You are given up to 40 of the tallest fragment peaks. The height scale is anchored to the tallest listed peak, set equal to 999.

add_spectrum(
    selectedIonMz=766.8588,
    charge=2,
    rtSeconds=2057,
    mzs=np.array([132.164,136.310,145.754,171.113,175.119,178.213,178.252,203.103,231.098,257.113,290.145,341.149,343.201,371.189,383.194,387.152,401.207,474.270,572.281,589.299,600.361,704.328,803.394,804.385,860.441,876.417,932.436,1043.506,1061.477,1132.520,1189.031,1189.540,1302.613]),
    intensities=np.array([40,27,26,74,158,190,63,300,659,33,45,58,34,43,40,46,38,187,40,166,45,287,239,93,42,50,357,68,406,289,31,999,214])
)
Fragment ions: y11 = 1189.540; b2 = 231.098; y9 = 1061.477; y8 = 932.436; a2 = 203.103; y10 = 1132.520; y6 = 704.328; y7 = 803.394; y12 = 1302.613; y4 = 474.270; y5 = 589.299; y1 = 175.119; IG internal = 171.113; GAEE internal = 387.152; y2 = 290.145; b4-18 = 383.194; y5-17 = 572.281; b4 = 401.207
Proposed sequence: TEIGAEEVDDALDR
Certainty: 99%
Monoisotopic mass: 1531.7002 Da | Mass error: +1.9 ppm | Share of listed intensity explained: 84% | Protein: Uncharacterized protein (I4F81_001363, A0ACC3BMM8) | Observed mass: 1531.703 Da | Stretches of unproven order: T1-E2, A11-L12

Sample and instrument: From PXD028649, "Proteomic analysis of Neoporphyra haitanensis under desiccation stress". The sample was prepared from Pyropia haitanensis. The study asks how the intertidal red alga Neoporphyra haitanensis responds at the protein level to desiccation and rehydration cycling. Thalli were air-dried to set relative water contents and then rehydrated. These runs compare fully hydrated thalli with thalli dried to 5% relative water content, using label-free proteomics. Conditions of this sample: material: thalli; treatment: hydrated (control). The enzyme used for digestion was trypsin. Peptides were fragmented with HCD and the spectra were recorded on Orbitrap Fusion Lumos.